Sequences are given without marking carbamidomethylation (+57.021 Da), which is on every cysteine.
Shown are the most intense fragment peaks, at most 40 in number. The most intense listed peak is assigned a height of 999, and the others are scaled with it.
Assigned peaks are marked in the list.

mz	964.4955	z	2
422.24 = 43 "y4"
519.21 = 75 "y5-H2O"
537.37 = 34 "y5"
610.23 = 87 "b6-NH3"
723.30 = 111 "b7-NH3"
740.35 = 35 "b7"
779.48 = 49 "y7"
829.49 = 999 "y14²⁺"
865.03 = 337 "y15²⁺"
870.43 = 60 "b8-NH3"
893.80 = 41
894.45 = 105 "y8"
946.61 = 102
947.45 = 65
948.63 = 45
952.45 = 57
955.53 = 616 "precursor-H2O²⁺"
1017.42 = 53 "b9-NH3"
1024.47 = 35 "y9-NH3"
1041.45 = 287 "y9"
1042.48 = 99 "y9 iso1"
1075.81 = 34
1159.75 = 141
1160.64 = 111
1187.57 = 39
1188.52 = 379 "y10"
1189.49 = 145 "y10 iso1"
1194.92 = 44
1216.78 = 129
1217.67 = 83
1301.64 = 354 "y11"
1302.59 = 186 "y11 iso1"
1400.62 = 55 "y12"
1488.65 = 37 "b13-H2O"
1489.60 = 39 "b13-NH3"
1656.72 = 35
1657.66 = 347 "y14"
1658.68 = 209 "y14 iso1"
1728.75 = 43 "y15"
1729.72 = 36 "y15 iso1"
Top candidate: QAAPCVLFFDELDSIAK(+4) (confident)
Formula: C87H130[2H]4N20O27S
Calculated mass: 1926.9699 Da
Mass error: +3.4 ppm
Intensity explained: 84%
Backbone bonds with an ion: 10 of 16
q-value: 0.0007
Species: Homo sapiens
Order not fixed by the main ion series: Q1-A2, P4-C5, E11-L12, S14-K17

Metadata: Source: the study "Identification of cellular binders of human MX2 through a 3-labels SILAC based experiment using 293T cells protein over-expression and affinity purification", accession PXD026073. Sample organism: Homo sapiens. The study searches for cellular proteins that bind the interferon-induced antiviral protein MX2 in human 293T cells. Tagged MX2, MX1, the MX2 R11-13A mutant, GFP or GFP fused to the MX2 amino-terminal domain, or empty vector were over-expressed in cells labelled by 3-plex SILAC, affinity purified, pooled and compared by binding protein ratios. Conditions of this sample: strain: 293T; material: cell lysate; extract: streptavidin affinity purification. The sample was digested using trypsin. The experiment used LTQ Orbitrap Velos as its mass spectrometer. Fragment m/z values are accurate only to about 0.5.